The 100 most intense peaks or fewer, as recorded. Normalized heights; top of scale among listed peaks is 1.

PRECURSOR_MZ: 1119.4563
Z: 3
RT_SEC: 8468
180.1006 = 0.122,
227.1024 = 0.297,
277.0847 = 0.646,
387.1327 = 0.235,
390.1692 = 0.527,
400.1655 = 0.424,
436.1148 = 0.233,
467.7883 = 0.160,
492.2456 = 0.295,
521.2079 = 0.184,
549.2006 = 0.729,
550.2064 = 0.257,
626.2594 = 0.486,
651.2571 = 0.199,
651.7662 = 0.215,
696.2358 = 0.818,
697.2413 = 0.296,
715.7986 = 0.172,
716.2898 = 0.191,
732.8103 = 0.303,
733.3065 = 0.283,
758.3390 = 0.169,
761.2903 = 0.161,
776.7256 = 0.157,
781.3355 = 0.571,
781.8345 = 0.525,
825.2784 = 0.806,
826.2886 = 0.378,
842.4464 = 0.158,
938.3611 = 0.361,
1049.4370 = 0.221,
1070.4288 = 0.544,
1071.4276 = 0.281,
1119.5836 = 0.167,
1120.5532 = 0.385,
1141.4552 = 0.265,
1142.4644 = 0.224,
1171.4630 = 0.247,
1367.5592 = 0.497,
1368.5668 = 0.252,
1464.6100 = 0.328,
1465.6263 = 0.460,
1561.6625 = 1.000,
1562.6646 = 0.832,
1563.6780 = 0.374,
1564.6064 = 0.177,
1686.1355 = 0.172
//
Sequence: C[+39.9949]EYLM[+15.9949]ELMTPAAC[+57.0215]PEPPPEAPTEDDHDEL (40%); else none of these (60%)
Annotation: y14 (1561.6625), y14 isotope (1562.6646), b5 (696.2358), b6 (825.2784), b4 (549.2006), int. M[+15.9949]E (277.0847), y14^2 (781.3355), y9 (1070.4288), int. LM[+15.9949]E (390.1692), y14^2 isotope (781.8345), y12 (1367.5592), int. PAAC[+57.0215]PE (626.2594), int. PAAC[+57.0215] (400.1655), b6 isotope (826.2886), y14 2nd isotope (1563.6780), b7 (938.3611), y13 (1464.6100), y13^2 (732.8103), int. PE (227.1024), b5 isotope (697.2413), int. PPPEA (492.2456), y13^2 isotope (733.3065), y9 isotope (1071.4276), y10 (1141.4552), b4 isotope (550.2064), y12 isotope (1368.5668), int. C[+57.0215]PE (387.1327), b3 (436.1148), y10 isotope (1142.4644), a4 (521.2079)

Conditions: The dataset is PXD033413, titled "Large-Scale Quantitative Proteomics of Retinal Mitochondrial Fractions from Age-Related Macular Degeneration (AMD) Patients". The analysed material came from Homo sapiens. Sample conditions: material: retinal pigment epithelium, organelle-enriched fraction; clinical group: no AMD (Minnesota Grading System stage 1). The proteins underwent trypsin digestion. Measured on Orbitrap Fusion Lumos.